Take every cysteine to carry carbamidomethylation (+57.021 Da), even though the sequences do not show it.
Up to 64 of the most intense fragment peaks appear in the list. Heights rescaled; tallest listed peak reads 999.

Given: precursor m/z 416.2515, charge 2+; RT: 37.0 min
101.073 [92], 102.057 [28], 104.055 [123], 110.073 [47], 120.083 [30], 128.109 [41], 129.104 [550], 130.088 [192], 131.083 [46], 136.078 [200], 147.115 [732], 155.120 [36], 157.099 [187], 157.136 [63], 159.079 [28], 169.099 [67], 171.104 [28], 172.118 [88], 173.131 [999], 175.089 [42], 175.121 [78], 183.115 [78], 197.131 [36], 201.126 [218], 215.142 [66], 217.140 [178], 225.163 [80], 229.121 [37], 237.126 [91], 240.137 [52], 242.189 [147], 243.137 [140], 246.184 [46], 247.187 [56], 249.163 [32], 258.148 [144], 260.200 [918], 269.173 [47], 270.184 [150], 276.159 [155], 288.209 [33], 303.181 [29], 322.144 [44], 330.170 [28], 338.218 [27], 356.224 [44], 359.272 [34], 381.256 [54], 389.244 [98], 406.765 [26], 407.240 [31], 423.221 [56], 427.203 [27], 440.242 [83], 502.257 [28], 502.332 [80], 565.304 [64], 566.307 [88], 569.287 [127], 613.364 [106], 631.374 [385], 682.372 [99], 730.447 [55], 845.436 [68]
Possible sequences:
1. TVELIEK, 0.99
Mods: none | Theoretical neutral mass: 830.4749 Da | Matched intensity: 52% | From protein: Polyprenyl synthetase family protein (RAK27_12680, A0AAW9K442) | Order taken from the database: none
Peak annotations: 173.131 -> a2 | 147.115 -> y1 | 129.104 -> y1-H2O | 631.374 -> y5 | 201.126 -> b2 | 130.088 -> y1-NH3 | 276.159 -> y2 | 258.148 -> y2-H2O | 243.137 -> EL internal | 613.364 -> y5-H2O | 389.244 -> y3 | 502.332 -> y4 | 183.115 -> b2-H2O | 215.142 -> EL-CO internal | 730.447 -> y6 | 356.224 -> ELI internal | 229.121 -> VE internal | 407.240 -> prec-H2O^2 | 330.170 -> b3 | 102.057 -> imm(E)
Probable second peptide in the scan: MLSAYIEHQR, 3+, precursor 416.55. Ions: 175.121 -> y1 | 303.181 -> y2 | 440.242 -> y3 | 569.287 -> y4 | 682.372 -> y5 | 845.436 -> y6

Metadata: Conditions of this sample: material: bacterial cells; medium: meat simulation medium; time: exponential growth phase. The digesting enzyme was trypsin. Fragmentation: HCD; instrument: Q Exactive HF-X.